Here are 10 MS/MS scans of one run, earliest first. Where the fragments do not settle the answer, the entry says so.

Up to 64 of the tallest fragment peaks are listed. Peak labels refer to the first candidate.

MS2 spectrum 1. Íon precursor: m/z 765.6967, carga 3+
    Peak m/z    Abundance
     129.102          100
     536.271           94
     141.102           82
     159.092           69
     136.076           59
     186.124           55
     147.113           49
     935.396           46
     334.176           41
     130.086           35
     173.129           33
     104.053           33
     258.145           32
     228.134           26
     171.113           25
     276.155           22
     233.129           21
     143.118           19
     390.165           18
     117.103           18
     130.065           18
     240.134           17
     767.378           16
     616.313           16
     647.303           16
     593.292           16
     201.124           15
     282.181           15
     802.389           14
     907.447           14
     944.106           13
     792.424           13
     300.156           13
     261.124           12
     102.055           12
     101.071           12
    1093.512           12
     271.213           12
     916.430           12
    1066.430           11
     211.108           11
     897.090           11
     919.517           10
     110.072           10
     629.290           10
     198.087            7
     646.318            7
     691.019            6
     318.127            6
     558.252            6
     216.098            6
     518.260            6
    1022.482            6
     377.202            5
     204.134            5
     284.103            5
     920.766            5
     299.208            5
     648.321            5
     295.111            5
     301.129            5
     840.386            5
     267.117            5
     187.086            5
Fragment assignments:
147.113 y1
276.155 y2
536.271 y4
792.424 y6
907.447 y7
1022.482 y8
1093.512 y9
840.386 y14^2+
186.124 b1
299.208 b2
616.313 b5
802.389 b6
916.430 b7
129.102 y1-18
130.086 y1-17
258.145 y2-18
211.108 y3-18^2+
518.260 y4-18
646.318 y5-18
647.303 y5-17
282.181 b2-17
141.102 b2-18^2+
271.213 a2
143.118 internal LG-28
171.113 internal LG
198.087 internal NT-18
216.098 internal NT
233.129 internal PY-28
261.124 internal PY
300.156 internal LGE
301.129 internal WN
318.127 internal MW
390.165 internal PYE
101.071 imm(Q)
102.055 imm(E)
104.053 imm(M)
136.076 imm(Y)
159.092 imm(W)
Top hit: [Carbamidomethyl]-KLGEMWNNTAADDKQPYEK (possible); K[Carbamidomethyl]LGEMWNNTAADDKQPYEK (unlikely)

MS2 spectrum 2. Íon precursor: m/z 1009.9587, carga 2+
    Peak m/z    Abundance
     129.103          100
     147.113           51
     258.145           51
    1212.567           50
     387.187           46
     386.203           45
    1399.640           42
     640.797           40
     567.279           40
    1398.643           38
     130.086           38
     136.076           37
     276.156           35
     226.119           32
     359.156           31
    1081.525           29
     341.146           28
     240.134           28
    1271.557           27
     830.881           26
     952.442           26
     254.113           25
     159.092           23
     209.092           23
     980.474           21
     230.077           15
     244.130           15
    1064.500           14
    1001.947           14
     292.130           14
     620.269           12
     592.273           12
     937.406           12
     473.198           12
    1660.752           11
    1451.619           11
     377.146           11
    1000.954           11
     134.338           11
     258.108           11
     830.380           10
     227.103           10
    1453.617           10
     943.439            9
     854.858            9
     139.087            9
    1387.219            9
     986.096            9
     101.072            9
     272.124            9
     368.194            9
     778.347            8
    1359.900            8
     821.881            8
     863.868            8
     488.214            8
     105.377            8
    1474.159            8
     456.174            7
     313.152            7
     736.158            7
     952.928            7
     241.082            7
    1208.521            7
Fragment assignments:
147.113 y1
276.156 y2
567.279 y4
980.474 y7
1081.525 y8
1212.567 y9
1398.643 y10
830.380 y12^2+
244.130 b2
359.156 b3
473.198 b4
620.269 b5
1451.619 b11
129.103 y1-18
130.086 y1-17
258.145 y2-18
386.203 y3-18
387.187 y3-17
1064.500 y8-17
821.881 y12-17^2+
943.439 y14-17^2+
226.119 b2-18
227.103 b2-17
341.146 b3-18
456.174 b4-17
592.273 a5
1000.954 p-17^2+
230.077 internal DN
258.108 internal QE
292.130 internal YQ
377.146 internal DNF
101.072 imm(Q)
136.076 imm(Y)
159.092 imm(W)
830.881 y12^2+ isotope
1399.640 y10 isotope
Top hit: DKDNFWMTRQEYQEK as its M+1 isotope (confident)

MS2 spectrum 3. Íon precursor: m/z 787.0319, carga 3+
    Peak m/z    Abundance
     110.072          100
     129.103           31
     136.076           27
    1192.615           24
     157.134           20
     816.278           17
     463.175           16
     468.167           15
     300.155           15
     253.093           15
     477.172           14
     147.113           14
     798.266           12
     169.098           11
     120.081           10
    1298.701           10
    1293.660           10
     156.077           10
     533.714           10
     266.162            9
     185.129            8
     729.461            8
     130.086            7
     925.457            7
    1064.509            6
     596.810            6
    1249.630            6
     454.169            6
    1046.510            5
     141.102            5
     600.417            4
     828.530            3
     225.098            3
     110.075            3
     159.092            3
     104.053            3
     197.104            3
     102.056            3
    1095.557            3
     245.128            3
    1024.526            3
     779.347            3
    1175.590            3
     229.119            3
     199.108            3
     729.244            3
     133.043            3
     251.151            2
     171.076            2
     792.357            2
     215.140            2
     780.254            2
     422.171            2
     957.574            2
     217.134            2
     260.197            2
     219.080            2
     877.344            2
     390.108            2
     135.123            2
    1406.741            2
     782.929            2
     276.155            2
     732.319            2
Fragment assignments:
147.113 y1
422.171 y3
925.457 y7
1024.526 y8
1095.557 y9
1192.615 y10
596.810 y10^2+
1293.660 y11
1406.741 y12
253.093 b2
729.244 b6
816.278 b7
477.172 b8^2+
533.714 b9^2+
129.103 y1-18
130.086 y1-17
1175.590 y10-17
798.266 b7-18
468.167 b8-18^2+
225.098 a2
141.102 internal PA-28
169.098 internal PA
199.108 internal TP
215.140 internal LT
251.151 internal HL
390.108 internal N[Deamidated]NC[Carbamidomethyl]
104.053 imm(M)
110.072 imm(H)
133.043 imm(C(cam))
136.076 imm(Y)
Top hit: HN[Deamidated]NC[Carbamidomethyl]MASHLTPAVYARLC[Carbamidomethyl]DK (probable)

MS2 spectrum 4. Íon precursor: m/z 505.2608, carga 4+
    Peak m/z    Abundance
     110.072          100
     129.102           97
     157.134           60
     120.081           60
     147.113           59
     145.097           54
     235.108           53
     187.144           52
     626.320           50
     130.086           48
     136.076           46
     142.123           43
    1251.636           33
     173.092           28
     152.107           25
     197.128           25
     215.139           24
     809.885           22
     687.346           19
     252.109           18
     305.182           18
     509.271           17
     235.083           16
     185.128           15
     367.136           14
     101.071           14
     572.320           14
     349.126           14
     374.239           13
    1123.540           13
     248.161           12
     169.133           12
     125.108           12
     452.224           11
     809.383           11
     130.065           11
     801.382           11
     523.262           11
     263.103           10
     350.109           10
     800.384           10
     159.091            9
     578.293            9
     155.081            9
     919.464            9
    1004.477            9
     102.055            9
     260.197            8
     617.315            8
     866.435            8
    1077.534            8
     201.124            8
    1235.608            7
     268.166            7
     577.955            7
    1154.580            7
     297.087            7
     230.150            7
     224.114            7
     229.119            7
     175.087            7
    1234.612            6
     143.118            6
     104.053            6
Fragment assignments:
147.113 y1
248.161 y2
305.182 y3
509.271 y5
1154.580 y10
1251.636 y11
626.320 y11^2+
809.383 y14^2+
215.139 b2
129.102 y1-18
130.086 y1-17
230.150 y2-18
1234.612 y11-17
617.315 y11-18^2+
800.384 y14-18^2+
197.128 b2-18
268.166 b3-18
187.144 a2
145.097 internal TA-28
155.081 internal TA-18
157.134 internal AI-28
173.092 internal TA
185.128 internal AI
201.124 internal ID-28
224.114 internal NH-28
229.119 internal ID
252.109 internal NH
367.136 internal DNH
104.053 imm(M)
110.072 imm(H)
120.081 imm(F)
809.885 y14^2+ isotope
1235.608 y11-17 isotope
Top hit: LTAIDNHPMNRMLGFGTK as its M+2 isotope (probable)

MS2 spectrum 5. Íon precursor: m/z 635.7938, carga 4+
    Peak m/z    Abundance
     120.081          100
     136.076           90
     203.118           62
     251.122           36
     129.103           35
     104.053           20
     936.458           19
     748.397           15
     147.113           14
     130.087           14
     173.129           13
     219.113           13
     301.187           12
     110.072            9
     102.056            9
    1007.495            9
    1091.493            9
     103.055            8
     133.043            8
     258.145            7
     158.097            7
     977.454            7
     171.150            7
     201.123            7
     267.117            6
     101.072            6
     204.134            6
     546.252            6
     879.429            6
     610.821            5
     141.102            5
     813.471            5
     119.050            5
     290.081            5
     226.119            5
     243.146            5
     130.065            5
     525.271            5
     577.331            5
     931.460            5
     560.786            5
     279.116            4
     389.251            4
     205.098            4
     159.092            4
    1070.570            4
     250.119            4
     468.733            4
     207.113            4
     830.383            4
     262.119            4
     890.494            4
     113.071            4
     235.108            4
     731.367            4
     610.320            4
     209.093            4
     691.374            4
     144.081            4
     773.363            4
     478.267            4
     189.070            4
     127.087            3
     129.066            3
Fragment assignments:
147.113 y1
389.251 y3
577.331 y5
691.374 y6
748.397 y7
879.429 y8
936.458 y9
468.733 y9^2+
1007.495 y10
279.116 b2
129.103 y1-18
130.087 y1-17
731.367 y7-17
251.122 a2
101.072 internal AG-28
129.066 internal AG
189.070 internal GM
205.098 internal GF
207.113 internal YA-28
235.108 internal YA
243.146 internal NK
262.119 internal FN
290.081 internal C[Carbamidomethyl]E
102.056 imm(E)
104.053 imm(M)
120.081 imm(F)
133.043 imm(C(cam))
136.076 imm(Y)
Top hit: FMC[Carbamidomethyl]EVRVEGFNYAGMGNSTNKK as its M+1 isotope (probable)

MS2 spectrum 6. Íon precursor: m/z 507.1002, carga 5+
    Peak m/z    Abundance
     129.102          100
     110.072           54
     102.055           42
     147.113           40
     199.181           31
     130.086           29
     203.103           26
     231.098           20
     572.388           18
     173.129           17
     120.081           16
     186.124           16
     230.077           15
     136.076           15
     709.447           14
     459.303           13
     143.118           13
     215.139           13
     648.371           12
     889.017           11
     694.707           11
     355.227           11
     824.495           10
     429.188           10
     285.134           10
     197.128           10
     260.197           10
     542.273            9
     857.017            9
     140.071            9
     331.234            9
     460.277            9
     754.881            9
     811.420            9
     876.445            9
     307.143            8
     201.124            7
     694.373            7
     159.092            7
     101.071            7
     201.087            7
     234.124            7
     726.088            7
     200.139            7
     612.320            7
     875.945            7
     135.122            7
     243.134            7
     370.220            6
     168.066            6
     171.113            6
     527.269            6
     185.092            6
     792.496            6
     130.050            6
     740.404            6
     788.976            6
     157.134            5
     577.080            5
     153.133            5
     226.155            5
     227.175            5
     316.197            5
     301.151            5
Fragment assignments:
147.113 y1
459.303 y4
572.388 y5
709.447 y6
355.227 y6^2+
788.976 y13^2+
824.495 y14^2+
889.017 y15^2+
227.175 b2
129.102 y1-18
130.086 y1-17
186.124 y2-18
792.496 y14-64^2+
857.017 y15-64^2+
199.181 a2
301.151 internal GKD
101.071 imm(Q)
102.055 imm(E)
110.072 imm(H)
Top hit: IIGKDNLEALQRPM[Oxidation]LLHLVRGK as its M+1 isotope (probable)

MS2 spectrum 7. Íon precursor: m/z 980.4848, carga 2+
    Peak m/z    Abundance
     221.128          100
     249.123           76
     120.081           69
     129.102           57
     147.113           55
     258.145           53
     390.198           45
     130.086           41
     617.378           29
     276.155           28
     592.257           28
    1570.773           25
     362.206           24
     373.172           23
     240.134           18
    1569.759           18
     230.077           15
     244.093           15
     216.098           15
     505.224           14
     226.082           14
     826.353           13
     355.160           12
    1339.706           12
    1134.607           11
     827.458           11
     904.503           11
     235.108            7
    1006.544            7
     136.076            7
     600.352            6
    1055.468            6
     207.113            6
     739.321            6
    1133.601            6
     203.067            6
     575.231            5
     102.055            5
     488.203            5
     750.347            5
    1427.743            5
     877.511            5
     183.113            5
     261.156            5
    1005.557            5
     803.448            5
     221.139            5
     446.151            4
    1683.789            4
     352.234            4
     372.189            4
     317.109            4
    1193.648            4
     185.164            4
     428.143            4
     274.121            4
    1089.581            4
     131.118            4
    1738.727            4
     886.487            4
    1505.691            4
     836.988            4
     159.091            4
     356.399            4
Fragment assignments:
147.113 y1
276.155 y2
390.198 y3
505.224 y4
592.257 y5
739.321 y6
826.353 y7
1055.468 y9
249.123 b2
362.206 b3
617.378 b5
803.448 b6
904.503 b7
1005.557 b8
1133.601 b9
1569.759 b13
1683.789 b14
129.102 y1-18
130.086 y1-17
258.145 y2-18
372.189 y3-18
373.172 y3-17
488.203 y4-17
575.231 y5-17
600.352 b5-17
886.487 b7-18
221.128 a2
203.067 internal SD
207.113 internal SF-28
216.098 internal QS
226.082 internal NE-18
230.077 internal DN
235.108 internal SF
244.093 internal NE
317.109 internal SDN
446.151 internal SDNE
102.055 imm(E)
120.081 imm(F)
159.091 imm(W)
1134.607 b9 isotope
1570.773 b13 isotope
Top hit: TFIVRWTTQSFSDNEK as its M+1 isotope (confident)

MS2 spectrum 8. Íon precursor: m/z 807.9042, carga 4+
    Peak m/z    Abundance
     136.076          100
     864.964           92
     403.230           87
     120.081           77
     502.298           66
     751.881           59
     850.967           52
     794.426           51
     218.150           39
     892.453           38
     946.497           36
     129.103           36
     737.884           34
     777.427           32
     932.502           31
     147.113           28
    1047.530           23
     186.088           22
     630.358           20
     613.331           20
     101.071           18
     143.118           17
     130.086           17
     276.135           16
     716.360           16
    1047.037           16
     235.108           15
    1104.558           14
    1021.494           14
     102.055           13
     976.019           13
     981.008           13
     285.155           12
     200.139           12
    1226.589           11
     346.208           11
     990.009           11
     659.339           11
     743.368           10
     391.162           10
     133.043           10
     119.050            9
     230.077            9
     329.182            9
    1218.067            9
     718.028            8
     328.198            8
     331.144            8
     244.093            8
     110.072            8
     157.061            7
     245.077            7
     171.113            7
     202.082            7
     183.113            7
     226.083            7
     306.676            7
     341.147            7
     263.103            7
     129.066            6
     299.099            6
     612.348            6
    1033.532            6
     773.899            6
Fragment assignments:
147.113 y1
218.150 y2
346.208 y3
403.230 y4
502.298 y5
630.358 y6
777.427 y7
892.453 y8
1021.494 y9
171.113 b2
331.144 b3
659.339 b11^2+
716.360 b12^2+
751.881 b13^2+
864.964 b15^2+
946.497 b16^2+
990.009 b17^2+
1047.037 b18^2+
129.103 y1-18
130.086 y1-17
200.139 y2-18
328.198 y3-18
329.182 y3-17
613.331 y6-17
743.368 b13-17^2+
981.008 b17-18^2+
143.118 a2
186.088 internal NA
202.082 internal SN
226.083 internal EN-18
235.108 internal DF-28
244.093 internal EN
245.077 internal ED
263.103 internal DF
276.135 internal FQ
285.155 internal QVG
341.147 internal PEN
391.162 internal DFQ
101.071 imm(Q)
102.055 imm(E)
120.081 imm(F)
133.043 imm(C(cam))
136.076 imm(Y)
1047.530 b18^2+ isotope
Top hit: GIC[Carbamidomethyl]FIRTSRPENAIIYSNNEDFQVGQAK as its M+1 isotope (likely); GIC[Carbamidomethyl]FIRTSRPENAIIYSNN[Deamidated]EDFQVGQAK (unlikely); GIC[Carbamidomethyl]FIRTSRPENAIIYSN[Deamidated]NEDFQVGQAK (unlikely)

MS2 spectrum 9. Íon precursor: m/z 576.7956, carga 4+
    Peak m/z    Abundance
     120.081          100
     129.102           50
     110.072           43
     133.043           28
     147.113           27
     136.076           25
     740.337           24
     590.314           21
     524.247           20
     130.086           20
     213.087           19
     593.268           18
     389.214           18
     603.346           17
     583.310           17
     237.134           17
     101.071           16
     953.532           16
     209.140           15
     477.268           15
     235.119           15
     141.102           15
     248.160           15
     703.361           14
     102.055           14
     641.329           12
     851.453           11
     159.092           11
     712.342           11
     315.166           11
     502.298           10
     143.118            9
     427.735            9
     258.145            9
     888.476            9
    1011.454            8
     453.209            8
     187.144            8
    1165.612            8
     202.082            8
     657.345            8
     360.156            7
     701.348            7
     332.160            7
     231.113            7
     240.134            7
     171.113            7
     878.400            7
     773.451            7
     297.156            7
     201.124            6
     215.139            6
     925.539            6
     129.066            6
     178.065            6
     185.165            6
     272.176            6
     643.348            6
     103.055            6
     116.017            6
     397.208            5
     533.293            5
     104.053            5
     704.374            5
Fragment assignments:
147.113 y1
248.160 y2
533.293 y5
590.314 y6
878.400 y8
202.082 b2
315.166 b3
427.735 b7^2+
953.532 b8
477.268 b8^2+
1165.612 b10
583.310 b10^2+
129.102 y1-18
130.086 y1-17
258.145 y5-18^2+
701.348 y7-17
297.156 b3-18
704.374 b12-18^2+
925.539 a8
187.144 internal IT-28
201.124 internal SI
213.087 internal PD
215.139 internal IT
360.156 internal PDF
101.071 imm(Q)
110.072 imm(H)
120.081 imm(F)
133.043 imm(C(cam))
Top hit: NSIFHRVVPDFIC[Carbamidomethyl]QGGDITK as its M+1 isotope (confident)

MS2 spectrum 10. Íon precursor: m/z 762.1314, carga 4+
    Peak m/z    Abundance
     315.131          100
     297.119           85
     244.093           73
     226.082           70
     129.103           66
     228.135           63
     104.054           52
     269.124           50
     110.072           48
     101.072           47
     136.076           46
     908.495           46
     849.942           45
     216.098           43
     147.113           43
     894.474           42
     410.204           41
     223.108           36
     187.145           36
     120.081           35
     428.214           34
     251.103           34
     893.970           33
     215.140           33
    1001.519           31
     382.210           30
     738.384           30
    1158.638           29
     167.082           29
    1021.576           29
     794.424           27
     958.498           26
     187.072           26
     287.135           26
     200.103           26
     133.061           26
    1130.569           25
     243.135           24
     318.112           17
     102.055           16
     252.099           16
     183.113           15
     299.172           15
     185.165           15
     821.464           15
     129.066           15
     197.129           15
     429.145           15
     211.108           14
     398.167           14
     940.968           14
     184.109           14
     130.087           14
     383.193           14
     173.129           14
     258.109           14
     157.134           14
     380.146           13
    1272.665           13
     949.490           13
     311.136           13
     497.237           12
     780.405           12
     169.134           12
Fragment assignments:
147.113 y1
821.464 y7
908.495 y8
1021.576 y9
1158.638 y10
794.424 y14^2+
893.970 y16^2+
1001.519 y18^2+
244.093 b2
315.131 b3
428.214 b4
129.103 y1-18
130.087 y1-17
849.942 y15-17^2+
949.490 y17-17^2+
226.082 b2-18
297.119 b3-18
410.204 b4-18
102.055 a1
216.098 a2
287.135 a3
187.072 internal AD
200.103 internal QA
228.135 internal VQ
258.109 internal ADA
299.172 internal NAL
318.112 internal MAD
101.072 imm(Q)
104.054 imm(M)
110.072 imm(H)
136.076 imm(Y)
894.474 y16^2+ isotope
Top hit: ENALVQMADASQAQLAMNHLSGQRLYGK as its M+1 isotope (likely); ENALVQMADASQAQLAMN[Deamidated]HLSGQRLYGK (unlikely)

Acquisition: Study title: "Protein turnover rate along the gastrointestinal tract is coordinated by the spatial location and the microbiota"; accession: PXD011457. Source species: Mus musculus. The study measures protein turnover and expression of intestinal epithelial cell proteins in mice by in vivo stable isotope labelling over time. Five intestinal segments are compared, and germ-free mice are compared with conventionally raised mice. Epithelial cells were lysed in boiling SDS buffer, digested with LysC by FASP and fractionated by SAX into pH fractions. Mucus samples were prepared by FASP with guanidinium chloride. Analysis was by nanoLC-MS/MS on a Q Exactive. Experimental condition: fraction: SAX fraction pH 3. For these spectra the fragmentation method was HCD.